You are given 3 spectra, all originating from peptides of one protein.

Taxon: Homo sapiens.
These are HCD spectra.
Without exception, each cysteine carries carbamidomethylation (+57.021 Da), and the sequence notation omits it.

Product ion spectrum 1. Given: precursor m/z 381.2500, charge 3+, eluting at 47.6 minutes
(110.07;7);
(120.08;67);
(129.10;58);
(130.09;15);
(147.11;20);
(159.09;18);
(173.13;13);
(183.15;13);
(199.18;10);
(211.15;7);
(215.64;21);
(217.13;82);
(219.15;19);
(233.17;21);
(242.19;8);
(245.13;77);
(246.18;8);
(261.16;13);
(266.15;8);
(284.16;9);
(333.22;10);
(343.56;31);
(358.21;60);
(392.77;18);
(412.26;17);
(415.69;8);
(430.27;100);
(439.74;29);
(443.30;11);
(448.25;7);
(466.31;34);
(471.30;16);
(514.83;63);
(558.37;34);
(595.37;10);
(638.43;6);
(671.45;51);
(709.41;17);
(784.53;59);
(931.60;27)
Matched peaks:
147.11  y1+ +K
246.18  y2+ +V
333.22  y3+ +S
430.27  y4+ +P
215.64  y4++
558.37  y5+ +K
671.45  y6+ +L
784.53  y7+ +L
392.77  y7++
931.60  y8+ +F
466.31  y8++
514.83  y9++ +P
343.56  y9+++
211.15  b2+ +LP
358.21  b3+ +F
471.30  b4+ +L
129.10  y1-H2O+
130.09  y1-NH3+
412.26  y4-H2O+
183.15  a2+
443.30  a4+
217.13  internal PF-CO
233.17  internal FL-CO
242.19  internal LK
245.13  internal PF
261.16  internal FL
266.15  internal PSV-H2O
284.16  internal PSV
120.08  imm. F
Top candidate: LPFLLKPSVK
Chance of being right: 90%

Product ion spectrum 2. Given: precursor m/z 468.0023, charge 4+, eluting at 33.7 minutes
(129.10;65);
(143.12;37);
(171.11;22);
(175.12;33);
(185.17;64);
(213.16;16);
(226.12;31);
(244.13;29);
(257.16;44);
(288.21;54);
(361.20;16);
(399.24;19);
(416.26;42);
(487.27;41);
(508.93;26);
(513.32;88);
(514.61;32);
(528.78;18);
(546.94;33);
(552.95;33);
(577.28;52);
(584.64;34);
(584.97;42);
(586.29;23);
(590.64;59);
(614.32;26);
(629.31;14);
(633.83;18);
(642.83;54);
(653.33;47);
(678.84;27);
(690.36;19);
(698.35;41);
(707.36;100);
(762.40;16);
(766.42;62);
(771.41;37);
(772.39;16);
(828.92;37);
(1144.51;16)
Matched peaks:
175.12  y1+ +R
288.21  y2+ +L
416.26  y3+ +Q
513.32  y4+ +P
257.16  y4++
771.41  y6+ +EE
528.78  y8++ +RE
586.29  y9++ +D
642.83  y10++ +L
707.36  y11++ +E
514.61  y12+++ +K
828.92  y13++ +D
552.95  y13+++
590.64  y14+++ +L
213.16  b2+ +VL
614.32  b10++
678.84  b11++ +E
399.24  y3-NH3+
633.83  y10-H2O++
698.35  y11-H2O++
762.40  y12-H2O++
185.17  a2+
226.12  internal PQ
244.13  internal DK
Top candidate: VLDKELDREEEPQLR
Chance of being right: 99%

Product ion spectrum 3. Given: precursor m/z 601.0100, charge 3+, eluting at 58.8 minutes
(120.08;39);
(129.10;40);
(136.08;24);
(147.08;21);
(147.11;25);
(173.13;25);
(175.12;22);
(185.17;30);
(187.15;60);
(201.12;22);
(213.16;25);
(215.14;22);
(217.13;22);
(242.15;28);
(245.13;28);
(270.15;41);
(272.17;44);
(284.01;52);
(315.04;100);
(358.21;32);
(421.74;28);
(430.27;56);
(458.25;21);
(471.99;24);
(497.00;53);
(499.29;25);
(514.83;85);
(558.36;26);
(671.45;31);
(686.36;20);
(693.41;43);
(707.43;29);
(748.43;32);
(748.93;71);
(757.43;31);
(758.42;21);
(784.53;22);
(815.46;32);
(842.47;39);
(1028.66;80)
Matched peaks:
147.11  y1+ +K
430.27  y4+ +PSV
558.36  y5+ +K
671.45  y6+ +L
784.53  y7+ +L
1028.66  y9+ +PF
514.83  y9++
693.41  y12++ +EDL
757.43  y13++ +Q
129.10  y1-H2O+
748.43  y13-H2O++
748.93  y13-NH3++
270.15  b3-H2O+
147.08  a2+
173.13  internal SI-CO
201.12  internal SI
217.13  internal PF-CO
242.15  internal IQ
245.13  internal PF
358.21  internal LPF
120.08  imm. F
Top candidate: SSIQEDLPFLLKPSVK
Chance of being right: 90%

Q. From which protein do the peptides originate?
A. Protocadherin beta-16 (PCDHB16, Q9NRJ7).

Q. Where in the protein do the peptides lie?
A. VLDKELDREEEPQLR (195-209), SSIQEDLPFLLKPSVK (383-398), LPFLLKPSVK (389-398).

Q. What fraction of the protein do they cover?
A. That is 31 of 776 residues, so 4%.